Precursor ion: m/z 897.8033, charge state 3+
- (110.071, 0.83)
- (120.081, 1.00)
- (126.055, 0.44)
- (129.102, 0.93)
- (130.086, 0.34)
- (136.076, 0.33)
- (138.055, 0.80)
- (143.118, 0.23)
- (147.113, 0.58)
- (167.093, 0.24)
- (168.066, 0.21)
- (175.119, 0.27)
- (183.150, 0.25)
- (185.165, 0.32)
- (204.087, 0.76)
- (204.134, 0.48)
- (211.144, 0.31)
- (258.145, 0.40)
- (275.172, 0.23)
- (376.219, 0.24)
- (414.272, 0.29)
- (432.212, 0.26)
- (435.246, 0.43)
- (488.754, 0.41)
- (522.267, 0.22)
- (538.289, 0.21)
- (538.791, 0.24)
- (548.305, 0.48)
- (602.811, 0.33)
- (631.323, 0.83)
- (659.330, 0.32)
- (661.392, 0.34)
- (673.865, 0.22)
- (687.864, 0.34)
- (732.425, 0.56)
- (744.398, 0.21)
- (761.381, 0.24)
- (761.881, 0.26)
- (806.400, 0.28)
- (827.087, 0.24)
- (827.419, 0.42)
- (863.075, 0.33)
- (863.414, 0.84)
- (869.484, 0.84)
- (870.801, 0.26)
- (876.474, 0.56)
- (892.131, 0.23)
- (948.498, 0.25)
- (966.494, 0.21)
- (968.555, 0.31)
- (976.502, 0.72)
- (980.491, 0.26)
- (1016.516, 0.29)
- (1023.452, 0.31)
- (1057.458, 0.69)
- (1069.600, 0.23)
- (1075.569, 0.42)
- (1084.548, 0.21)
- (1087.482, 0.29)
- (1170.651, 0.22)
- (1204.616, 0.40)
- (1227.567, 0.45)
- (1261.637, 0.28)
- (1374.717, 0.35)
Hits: {"(+57.02)-VIHDHFGIVEGLM(+15.99)TTVHAITATQK": "toss-up, 55%", "VIH(+57.02)DHFGIVEGLM(+15.99)TTVHAITATQK": "long shot, 15%"}
Observed mass: 2690.388 Da
Labelled peaks (best match): 147.113 -> y1 | 275.172 -> y2 | 376.219 -> y3 | 548.305 -> y5 | 661.392 -> y6 | 732.425 -> y7 | 869.484 -> y8 | 435.246 -> y8++ | 968.555 -> y9 | 1069.600 -> y10 | 1170.651 -> y11 | 744.398 -> y14++ | 522.267 -> b4 | 659.330 -> b5 | 806.400 -> b6 | 863.414 -> b7 | 432.212 -> b7++ | 976.502 -> b8 | 488.754 -> b8++ | 1075.569 -> b9 | 538.289 -> b9++ | 1204.616 -> b10 | 602.811 -> b10++ | 1261.637 -> b11 | 631.323 -> b11++ | 1374.717 -> b12 | 687.864 -> b12++ | 761.381 -> b13++ | 980.491 -> b17++ | 130.086 -> y1-NH3 | 258.145 -> y2-NH3 | 129.102 -> a1 | 876.474 -> parent-CH4SO+++ | 892.131 -> parent-NH3+++ | 110.071 -> imm H | 120.081 -> imm F | 538.791 -> b9++ isotope | 761.881 -> b13++ isotope

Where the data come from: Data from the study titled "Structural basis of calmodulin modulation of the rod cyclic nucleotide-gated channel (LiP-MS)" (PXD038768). Sampled organism(s): Bos taurus. Protein cleavage by trypsin. Note that the data were acquired on Orbitrap Exploris 480 with HCD fragmentation.